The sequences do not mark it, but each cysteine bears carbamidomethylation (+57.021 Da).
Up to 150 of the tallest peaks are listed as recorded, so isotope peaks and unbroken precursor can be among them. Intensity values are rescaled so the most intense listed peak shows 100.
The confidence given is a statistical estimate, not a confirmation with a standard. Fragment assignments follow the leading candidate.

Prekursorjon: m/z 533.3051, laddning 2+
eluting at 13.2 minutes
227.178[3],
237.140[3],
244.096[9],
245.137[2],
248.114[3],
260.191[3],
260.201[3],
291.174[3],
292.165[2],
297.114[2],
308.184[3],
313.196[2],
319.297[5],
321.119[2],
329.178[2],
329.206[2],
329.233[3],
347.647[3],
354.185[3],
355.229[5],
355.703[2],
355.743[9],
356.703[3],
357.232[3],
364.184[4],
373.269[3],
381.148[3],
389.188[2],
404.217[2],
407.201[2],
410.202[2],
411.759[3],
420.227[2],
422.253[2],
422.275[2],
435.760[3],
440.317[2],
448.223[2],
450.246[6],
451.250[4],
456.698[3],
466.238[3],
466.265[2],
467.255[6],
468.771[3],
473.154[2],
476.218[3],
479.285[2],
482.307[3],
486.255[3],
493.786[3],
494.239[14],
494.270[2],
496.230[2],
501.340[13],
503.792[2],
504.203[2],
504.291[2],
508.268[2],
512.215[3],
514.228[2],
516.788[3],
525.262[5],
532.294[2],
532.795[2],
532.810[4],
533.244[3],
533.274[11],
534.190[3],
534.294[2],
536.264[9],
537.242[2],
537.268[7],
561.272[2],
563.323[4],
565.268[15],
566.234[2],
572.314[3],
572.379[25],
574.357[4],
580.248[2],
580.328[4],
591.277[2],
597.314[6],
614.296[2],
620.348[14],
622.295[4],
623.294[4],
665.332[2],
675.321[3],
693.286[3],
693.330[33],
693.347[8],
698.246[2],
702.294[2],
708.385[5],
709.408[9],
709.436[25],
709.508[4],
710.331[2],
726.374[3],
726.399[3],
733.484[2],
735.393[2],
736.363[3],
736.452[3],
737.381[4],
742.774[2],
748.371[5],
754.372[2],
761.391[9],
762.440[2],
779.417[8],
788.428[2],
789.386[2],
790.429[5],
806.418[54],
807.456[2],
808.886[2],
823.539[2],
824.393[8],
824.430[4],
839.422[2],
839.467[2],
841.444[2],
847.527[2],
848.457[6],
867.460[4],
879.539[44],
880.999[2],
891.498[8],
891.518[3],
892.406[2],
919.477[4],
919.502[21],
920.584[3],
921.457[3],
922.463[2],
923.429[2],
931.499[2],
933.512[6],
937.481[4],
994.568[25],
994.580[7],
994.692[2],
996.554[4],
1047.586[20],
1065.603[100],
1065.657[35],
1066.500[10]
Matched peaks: y2 +LK at 260.201, y4 +QL at 501.340, y5 +A at 572.379, y6 +H at 709.436, y7++ +L at 411.759, y8 +G at 879.539, y9 +D at 994.568, b3 +ADG at 244.096, b5 +LH at 494.239, b6 +A at 565.268, b7 +Q at 693.330, b8 +L at 806.418, b9 +L at 919.502, b5-H2O at 476.218, b7-H2O at 675.321, b8-NH3 at 789.386, a5 at 466.238, precursor at 1065.603, int. LHAQ at 450.246, int. LHAQ M+1 at 451.250
Candidate: ADGLHAQLLK [0.99]
PTMs: none
Calculated monoisotopic mass: 1064.5978 Da
Explained intensity: 45%
Bonds covered: 9 of 9
Neutral mass: 1064.596 Da
Stretches of unproven order: none

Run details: Origin (species): Oryza sativa. The study seeks protein interactors of DNR1, a rice factor regulating nitrogen use efficiency. DNR1-Flag was immunoprecipitated from transgenic rice lines and co-purified proteins were identified by mass spectrometry. Anti-Flag co-immunoprecipitation from ZH11/pAct::DNR1-Flag rice extract, 3xFlag peptide elution, SDS-PAGE, in-gel trypsin digestion; nanoLC (UltiMate 3000) Q-Exactive HF-X DDA, Mascot search. Sample details: strain: Zhonghua 11; genotype: pAct::DNR1-Flag transgenic; treatment: anti-Flag co-immunoprecipitation of DNR1-Flag; extract: anti-Flag immunoprecipitate, gel band. Digestion protease: trypsin. Frag. method: CID.